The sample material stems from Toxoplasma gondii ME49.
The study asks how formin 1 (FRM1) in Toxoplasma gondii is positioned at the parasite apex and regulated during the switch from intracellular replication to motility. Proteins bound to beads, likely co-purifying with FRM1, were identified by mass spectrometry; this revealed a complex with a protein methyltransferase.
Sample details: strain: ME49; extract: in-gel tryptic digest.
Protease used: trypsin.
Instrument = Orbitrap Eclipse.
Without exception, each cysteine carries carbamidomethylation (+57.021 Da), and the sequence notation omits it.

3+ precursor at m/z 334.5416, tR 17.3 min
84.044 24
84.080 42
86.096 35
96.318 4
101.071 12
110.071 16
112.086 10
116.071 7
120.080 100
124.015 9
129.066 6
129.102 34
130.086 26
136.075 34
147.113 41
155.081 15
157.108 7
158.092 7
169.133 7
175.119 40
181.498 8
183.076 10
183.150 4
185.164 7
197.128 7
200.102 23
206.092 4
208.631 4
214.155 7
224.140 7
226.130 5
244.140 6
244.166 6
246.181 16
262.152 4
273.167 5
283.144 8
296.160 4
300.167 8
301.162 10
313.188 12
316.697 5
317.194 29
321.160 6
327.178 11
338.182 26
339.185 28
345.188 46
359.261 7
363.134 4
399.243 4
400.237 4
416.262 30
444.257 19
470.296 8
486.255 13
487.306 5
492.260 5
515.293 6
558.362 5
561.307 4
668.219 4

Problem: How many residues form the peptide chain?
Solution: 9 residues in total.

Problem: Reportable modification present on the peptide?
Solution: No, none.

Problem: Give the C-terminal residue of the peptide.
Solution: Lysine, symbol K.

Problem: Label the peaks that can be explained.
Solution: 345.188 = b3, 84.080 = imm K-NH3, 147.113 = y1, 86.096 = imm L/I, 129.102 = y1-H2O, 416.262 = a4, 317.194 = a3, 130.086 = y1-NH3, 84.044 = imm Q-NH3, 444.257 = b4, 246.181 = y2, 101.071 = imm Q, 313.188 = int AQI, 327.178 = b3-H2O, 112.086 = imm R-NH3, 470.296 = y4-NH3, 359.261 = y3, 515.293 = b5, 244.140 = b2, 244.166 = y4++, 226.130 = b2-H2O, 558.362 = y5

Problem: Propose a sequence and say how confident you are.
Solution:
#1 RSTVAQIVK - 0.99

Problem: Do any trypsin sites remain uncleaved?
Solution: Missed sites: 1, after R1.

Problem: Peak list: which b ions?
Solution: b2, b3, b4 and b5.

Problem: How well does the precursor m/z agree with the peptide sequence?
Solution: 0.0 ppm, based on a calculated m/z of 334.5416.